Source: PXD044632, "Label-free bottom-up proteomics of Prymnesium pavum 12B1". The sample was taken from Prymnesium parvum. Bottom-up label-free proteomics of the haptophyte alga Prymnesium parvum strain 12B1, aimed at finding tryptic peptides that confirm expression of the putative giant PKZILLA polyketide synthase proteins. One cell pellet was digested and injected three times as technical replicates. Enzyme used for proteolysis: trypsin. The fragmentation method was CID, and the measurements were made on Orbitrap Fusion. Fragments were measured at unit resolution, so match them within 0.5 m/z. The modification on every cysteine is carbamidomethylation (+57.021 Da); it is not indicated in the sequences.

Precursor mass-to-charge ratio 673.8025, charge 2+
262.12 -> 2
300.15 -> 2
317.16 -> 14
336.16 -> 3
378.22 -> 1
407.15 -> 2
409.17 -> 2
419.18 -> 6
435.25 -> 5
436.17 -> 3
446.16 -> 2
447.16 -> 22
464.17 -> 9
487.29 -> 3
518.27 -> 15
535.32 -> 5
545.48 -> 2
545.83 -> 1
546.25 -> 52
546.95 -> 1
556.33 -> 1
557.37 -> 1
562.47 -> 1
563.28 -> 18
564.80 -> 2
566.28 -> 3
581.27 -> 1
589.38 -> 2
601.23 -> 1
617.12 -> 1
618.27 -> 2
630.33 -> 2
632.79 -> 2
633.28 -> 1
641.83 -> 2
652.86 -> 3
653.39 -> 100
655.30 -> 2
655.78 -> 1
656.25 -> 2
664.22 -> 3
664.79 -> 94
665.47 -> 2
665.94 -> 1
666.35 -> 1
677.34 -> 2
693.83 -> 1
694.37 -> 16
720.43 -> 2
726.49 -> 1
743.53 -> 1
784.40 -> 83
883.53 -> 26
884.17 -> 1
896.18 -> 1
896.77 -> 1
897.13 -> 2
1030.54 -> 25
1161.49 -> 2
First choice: QGMFVMPFM[+15.9949]SR (very strong)
Modified residues: oxidation on M9
Elemental formula: C59H91N15O15S3
From protein: Photosystem II CP47 reaction center protein (psbB, Q2WEE6)
Species: Prymnesium parvum
Order taken from the database: Q1-G2, P7-R11
Interpreted peaks:
* 653.39 = y5
* 784.40 = y6
* 883.53 = y7
* 1030.54 = y8
* 1161.49 = y9
* 317.16 = b3
* 464.17 = b4
* 563.28 = b5
* 694.37 = b6
* 300.15 = b3-NH3
* 446.16 = b4-H2O
* 447.16 = b4-NH3
* 546.25 = b5-NH3
* 535.32 = a5
* 664.79 = p-H2O++